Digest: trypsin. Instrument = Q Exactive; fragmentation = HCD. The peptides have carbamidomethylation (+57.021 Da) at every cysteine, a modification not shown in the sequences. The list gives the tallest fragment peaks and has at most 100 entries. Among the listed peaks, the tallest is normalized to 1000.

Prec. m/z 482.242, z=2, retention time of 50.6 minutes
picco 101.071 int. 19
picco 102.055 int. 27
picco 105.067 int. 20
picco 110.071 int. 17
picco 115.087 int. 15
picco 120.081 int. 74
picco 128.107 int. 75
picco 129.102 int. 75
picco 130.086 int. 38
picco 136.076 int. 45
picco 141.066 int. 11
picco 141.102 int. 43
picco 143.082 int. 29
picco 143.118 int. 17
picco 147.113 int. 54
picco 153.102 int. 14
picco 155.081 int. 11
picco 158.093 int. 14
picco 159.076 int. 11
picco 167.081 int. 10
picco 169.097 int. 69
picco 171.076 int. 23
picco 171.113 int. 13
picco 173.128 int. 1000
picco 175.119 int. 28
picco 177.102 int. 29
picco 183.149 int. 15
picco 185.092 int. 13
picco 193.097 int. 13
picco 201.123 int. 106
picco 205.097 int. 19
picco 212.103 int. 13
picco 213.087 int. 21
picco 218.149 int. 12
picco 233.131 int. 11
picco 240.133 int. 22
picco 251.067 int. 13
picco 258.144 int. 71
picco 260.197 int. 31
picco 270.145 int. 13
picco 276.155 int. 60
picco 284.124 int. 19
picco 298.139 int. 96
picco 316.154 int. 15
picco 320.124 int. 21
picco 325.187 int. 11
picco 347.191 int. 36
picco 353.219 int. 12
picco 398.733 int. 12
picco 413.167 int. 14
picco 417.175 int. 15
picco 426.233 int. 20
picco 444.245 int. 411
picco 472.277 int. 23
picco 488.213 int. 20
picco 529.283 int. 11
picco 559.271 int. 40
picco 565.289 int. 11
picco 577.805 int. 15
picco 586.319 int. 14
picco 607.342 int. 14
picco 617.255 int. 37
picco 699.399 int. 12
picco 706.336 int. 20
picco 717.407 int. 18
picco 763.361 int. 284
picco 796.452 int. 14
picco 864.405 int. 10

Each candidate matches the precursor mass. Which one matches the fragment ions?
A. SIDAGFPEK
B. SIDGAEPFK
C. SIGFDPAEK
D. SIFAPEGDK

Best fit: C
Ion types: b and y; matched: 5 for A, 4 for B, 9 for C and 3 for D.

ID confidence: firm, 99%
Peak labels:
ion	m/z
Imm-E	102.055
Imm-F	120.081
y1-H2O	129.102
y1-NH3	130.086
PA-CO internal	141.102
IG-CO internal	143.118
y1	147.113
PA internal	169.097
IG internal	171.113
a2	173.128
GF-CO internal	177.102
DP-CO internal	185.092
b2	201.123
GF internal	205.097
DP internal	213.087
b3-H2O	240.133
b3	258.144
y2	276.155
DPA internal	284.124
PAE internal	298.139
GFD internal	320.124
y3	347.191
DPAE internal	413.167
GFDP internal	417.175
y4-H2O	426.233
y4	444.245
y5	559.271
y6	706.336
y7	763.361